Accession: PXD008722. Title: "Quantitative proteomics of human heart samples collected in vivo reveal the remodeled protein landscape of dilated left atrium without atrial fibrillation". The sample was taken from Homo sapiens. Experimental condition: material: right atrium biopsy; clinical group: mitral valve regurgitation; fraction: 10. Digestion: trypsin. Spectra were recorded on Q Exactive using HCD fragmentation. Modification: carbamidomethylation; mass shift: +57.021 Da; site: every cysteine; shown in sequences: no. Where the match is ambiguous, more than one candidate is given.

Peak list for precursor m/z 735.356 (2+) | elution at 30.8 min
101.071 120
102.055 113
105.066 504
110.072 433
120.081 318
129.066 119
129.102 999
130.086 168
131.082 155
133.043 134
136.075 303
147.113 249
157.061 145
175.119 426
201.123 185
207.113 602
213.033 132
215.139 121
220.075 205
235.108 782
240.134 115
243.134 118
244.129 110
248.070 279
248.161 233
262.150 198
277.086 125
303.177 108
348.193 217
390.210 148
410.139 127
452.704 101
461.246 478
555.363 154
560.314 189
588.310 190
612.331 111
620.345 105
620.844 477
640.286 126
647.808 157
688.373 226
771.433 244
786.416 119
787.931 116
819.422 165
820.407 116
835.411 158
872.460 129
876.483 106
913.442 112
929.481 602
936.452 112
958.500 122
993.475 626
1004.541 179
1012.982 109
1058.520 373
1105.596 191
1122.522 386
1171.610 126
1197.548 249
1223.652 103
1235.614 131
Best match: SFLEGTM(+15.99)QVAQSR
Confidence: high
Alternatives: none close
Modified residues: oxidation on M7; Calculated monoisotopic mass: 1468.6980 Da; Explained intensity: 43%; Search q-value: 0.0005; Protein: F-BAR and double SH3 domains protein 2 (FCHSD2, O94868); Location: 89-101; Organism: Homo sapiens; Precursor neutral mass: 1468.697 Da; Residues the ladder does not order: S1-F2
Fragment matches:
101.071	immonium Q
102.055	immonium E
120.081	immonium F
175.119	y1
207.113	a2
235.108	b2
262.150	y2
348.193	b3
390.210	y3
461.246	y4
560.314	y5
688.373	y6
835.411	y7
872.460	y8-CH4SO
929.481	y9-CH4SO
936.452	y8
993.475	y9
1058.520	y10-CH4SO
1122.522	y10
1171.610	y11-CH4SO
1235.614	y11